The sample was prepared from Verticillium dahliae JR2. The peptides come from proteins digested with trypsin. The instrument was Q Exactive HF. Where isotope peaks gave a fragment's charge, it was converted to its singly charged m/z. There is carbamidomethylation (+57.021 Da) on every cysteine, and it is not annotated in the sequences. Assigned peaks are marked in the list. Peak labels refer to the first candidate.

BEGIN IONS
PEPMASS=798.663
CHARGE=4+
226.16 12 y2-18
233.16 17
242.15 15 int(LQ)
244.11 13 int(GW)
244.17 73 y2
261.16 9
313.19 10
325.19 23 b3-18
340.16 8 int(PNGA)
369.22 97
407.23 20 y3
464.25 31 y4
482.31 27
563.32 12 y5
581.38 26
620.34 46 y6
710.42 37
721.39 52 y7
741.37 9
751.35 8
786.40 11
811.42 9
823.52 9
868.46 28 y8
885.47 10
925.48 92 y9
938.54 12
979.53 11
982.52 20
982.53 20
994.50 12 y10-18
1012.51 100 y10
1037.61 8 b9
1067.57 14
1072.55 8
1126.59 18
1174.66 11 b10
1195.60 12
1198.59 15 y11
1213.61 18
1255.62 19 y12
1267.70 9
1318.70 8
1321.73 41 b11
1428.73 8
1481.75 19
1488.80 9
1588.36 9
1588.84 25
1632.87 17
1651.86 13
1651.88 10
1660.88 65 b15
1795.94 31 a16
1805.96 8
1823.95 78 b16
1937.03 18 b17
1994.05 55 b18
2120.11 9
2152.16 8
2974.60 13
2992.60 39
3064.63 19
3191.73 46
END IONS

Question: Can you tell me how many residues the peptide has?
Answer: Residues: 29.

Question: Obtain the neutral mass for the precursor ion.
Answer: The value is 3190.623 Da, the product of (m/z − 1.00728) and 4.

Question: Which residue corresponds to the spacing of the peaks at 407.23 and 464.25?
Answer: The gap amounts to 57.02; the matching residue is glycine (G) at residue mass 57.02.

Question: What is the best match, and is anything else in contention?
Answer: LTQPDKLLQHFPNGAYIGWSGFTGVGYPK, 99%

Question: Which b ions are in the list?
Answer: b9, b10, b11, b15, b16, b17 and b18.